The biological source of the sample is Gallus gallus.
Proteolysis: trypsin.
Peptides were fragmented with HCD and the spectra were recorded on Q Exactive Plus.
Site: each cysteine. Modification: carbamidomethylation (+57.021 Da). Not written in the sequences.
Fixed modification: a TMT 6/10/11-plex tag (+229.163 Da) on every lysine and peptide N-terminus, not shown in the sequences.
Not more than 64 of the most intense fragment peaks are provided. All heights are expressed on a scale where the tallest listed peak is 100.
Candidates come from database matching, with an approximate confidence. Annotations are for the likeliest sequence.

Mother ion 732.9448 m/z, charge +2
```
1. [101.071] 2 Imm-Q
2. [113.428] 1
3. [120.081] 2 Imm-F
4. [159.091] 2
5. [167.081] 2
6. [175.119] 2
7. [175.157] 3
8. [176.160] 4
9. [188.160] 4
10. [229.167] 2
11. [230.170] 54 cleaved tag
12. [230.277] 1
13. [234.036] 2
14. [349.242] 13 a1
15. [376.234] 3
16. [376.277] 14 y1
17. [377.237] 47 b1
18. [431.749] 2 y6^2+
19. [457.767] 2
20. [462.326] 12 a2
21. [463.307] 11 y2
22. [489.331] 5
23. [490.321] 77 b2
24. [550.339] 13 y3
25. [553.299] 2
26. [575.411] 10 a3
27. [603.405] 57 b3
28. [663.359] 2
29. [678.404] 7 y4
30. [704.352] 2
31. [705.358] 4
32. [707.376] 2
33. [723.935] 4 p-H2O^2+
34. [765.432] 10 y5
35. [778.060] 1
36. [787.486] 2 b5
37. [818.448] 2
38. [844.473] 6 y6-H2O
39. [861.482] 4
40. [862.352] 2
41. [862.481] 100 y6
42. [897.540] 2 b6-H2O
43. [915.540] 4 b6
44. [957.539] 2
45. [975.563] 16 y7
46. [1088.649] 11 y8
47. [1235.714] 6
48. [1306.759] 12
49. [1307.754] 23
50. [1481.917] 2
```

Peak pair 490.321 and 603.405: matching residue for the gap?
They sit 113.084 apart, and that matches leucine or isoleucine (L/I) (residue mass 113.084).

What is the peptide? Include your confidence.
FLLPSQSSK
Assignment confidence: 99%

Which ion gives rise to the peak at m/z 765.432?
m/z 765.432 is identified as y5, representing the last 5 residues (SQSSK), charge 1+.

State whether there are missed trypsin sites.
Count: 0.